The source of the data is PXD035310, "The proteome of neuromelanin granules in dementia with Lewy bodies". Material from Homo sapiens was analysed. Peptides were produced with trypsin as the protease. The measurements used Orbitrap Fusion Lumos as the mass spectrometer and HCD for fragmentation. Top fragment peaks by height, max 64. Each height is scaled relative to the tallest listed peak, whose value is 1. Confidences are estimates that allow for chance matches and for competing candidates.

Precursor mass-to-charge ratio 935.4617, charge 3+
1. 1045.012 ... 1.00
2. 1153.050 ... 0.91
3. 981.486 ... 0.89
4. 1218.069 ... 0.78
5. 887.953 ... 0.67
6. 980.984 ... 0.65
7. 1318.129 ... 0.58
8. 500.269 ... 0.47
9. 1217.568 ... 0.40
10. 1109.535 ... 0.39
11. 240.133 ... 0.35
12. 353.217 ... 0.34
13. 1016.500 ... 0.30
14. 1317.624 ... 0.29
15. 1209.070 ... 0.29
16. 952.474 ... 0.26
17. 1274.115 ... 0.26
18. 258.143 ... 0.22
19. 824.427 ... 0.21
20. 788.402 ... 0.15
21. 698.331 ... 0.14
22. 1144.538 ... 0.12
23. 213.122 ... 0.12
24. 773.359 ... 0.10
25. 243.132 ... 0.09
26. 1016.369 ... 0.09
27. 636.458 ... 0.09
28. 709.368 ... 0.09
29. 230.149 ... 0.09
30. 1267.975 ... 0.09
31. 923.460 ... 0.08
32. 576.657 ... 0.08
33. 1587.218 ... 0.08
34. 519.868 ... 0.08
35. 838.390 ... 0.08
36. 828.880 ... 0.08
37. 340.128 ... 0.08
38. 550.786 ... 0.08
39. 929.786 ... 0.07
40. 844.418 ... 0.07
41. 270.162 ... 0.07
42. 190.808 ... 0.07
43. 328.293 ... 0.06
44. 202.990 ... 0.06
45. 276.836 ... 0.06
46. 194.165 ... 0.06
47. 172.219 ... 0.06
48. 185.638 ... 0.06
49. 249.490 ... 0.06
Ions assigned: 709.368 is y12^2+; 788.402 is y14^2+ +AS; 887.953 is y17^2+ +GAA; 952.474 is y18^2+ +E; 980.984 is y19^2+ +G; 1016.500 is y20^2+ +A; 1045.012 is y21^2+ +G; 1109.535 is y22^2+ +E; 1153.050 is y23^2+ +S; 1217.568 is y24^2+ +E; 1274.115 is y25^2+ +L; 1317.624 is y26^2+ +S; 258.143 is b2 +[+57.0215]-LS; 500.269 is b4 +LE; 773.359 is b7 +SEG; 1144.538 is y23-NH3^2+; 240.133 is b2-H2O; 353.217 is b3-H2O; 698.331 is b6-H2O; 230.149 is a2; 929.786 is precursor-NH3^3+; 243.132 is LE internal; 981.486 is y19^2+ isotope; 1218.069 is y24^2+ isotope; 1318.129 is y26^2+ isotope
Candidate peptides:
- [+57.0215]-LSLESEGAGEGAAASPELSALEEAFRR (confidence 0.40)